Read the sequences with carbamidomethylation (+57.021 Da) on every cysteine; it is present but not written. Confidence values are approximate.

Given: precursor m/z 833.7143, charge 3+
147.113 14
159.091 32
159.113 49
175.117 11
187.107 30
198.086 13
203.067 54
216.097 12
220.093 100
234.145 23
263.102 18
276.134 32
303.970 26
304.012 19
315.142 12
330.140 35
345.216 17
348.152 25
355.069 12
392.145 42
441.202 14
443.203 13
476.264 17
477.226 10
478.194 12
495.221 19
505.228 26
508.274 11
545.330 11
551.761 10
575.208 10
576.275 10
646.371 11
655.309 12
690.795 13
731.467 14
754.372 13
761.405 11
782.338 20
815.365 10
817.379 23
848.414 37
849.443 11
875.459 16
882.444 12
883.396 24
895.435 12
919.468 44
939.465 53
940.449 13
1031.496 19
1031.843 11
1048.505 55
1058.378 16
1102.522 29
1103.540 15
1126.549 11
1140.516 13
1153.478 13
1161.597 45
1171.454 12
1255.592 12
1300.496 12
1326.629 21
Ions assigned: 147.113 y1, 345.216 y3, 508.274 y4, 655.309 y5, 754.372 y6, 882.444 y8, 939.465 y9, 1102.522 y10, 551.761 y10^2, 315.142 b2, 443.203 b3, 883.396 b7, 1140.516 b9, 875.459 y9-CH4SO, 159.091 Imm-W
Candidate sequences:
#1 QWQPDVEWAEQYGGAVM[+15.9949]YPTK - high, 99%
Modified residues: oxidation on M17; Calculated mass: 2498.1213 Da; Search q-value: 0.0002; Measured neutral mass: 2498.121 Da; Residues whose order the peaks leave open: Q1-W2, P4-E7, W8-A9, E10-Q11, G14-A15, P19-T20

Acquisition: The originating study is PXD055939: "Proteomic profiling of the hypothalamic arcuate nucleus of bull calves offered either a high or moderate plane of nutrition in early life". Organism: Bos taurus. The enzyme used for digestion was trypsin. Tandem mass spectra were obtained on Q Exactive HF by means of HCD fragmentation.